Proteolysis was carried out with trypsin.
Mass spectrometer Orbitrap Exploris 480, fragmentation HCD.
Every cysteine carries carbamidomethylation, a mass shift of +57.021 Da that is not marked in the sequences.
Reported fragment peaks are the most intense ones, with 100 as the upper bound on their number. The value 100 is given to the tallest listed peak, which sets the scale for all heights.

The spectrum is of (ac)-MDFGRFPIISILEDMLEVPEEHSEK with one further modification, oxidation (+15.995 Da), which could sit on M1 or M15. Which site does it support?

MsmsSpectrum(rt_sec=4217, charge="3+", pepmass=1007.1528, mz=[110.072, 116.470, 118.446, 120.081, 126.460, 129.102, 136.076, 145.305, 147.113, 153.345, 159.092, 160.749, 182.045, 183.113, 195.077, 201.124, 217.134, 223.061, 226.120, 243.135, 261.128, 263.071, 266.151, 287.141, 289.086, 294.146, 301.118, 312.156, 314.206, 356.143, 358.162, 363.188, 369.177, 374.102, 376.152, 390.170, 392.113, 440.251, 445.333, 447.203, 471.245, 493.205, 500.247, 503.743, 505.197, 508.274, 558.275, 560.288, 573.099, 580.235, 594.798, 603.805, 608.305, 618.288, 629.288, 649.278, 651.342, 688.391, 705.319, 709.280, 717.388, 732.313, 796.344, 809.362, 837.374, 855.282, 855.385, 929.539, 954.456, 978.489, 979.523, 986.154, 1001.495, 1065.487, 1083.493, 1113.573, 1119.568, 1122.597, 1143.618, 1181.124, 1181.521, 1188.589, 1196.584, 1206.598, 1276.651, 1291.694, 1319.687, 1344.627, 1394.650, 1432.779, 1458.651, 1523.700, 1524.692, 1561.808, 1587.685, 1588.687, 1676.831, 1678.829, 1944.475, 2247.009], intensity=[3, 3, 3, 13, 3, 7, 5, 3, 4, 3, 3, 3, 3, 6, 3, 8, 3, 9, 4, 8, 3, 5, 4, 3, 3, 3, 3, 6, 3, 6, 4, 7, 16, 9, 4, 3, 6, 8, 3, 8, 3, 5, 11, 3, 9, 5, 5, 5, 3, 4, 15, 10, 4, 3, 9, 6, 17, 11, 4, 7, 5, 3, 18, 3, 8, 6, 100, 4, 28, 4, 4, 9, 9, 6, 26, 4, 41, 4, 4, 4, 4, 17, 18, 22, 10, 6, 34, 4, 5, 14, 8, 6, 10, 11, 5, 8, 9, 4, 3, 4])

Supporting ion data: b9 at 1119.568, b10 at 1206.598 and b11 at 1319.687. Fit: M15, not M1. M15 is the site: (ac)-MDFGRFPIISILEDM(ox)LEVPEEHSEK.

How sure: very high
Annotation: 110.072 (immonium H), 120.081 (immonium F), 129.102 (y1-H2O), 147.113 (y1), 183.113 (int(IS-H2O)), 201.124 (int(IS)), 243.135 (int(LE)), 261.128 (int(M(ox)L)), 263.071 (int(DM(ox))), 289.086 (b2), 314.206 (int(IIS)), 356.143 (int(PEE)), 358.162 (int(LED)), 363.188 (y3), 374.102 (int(EDM(ox)-H2O)), 376.152 (int(DM(ox)L)), 390.170 (int(M(ox)LE)), 392.113 (int(EDM(ox))), 447.203 (b7²⁺), 471.245 (int(ILED)), 493.205 (int(PEEH)), 500.247 (y4), 503.743 (b8²⁺), 505.197 (int(LEDM(ox))), 560.288 (b9²⁺), 580.235 (int(PEEHS)), 594.798 (b10-H2O²⁺), 603.805 (b10²⁺), 629.288 (y5), 649.278 (b5), 651.342 (b11-H2O²⁺), 709.280 (int(PEEHSE)), 796.344 (b6), 837.374 (y7-H2O), 855.385 (y7), 954.456 (y8), 1065.487 (y9-H2O), 1083.493 (y9), 1119.568 (b9), 1188.589 (b10-H2O), 1196.584 (y10), 1206.598 (b10), 1291.694 (a11), 1319.687 (b11), 1394.650 (y12-CH4SO), 1432.779 (b12), 1458.651 (y12), 1561.808 (b13), 1587.685 (y13), 1588.687 (y13+i), 1676.831 (b14)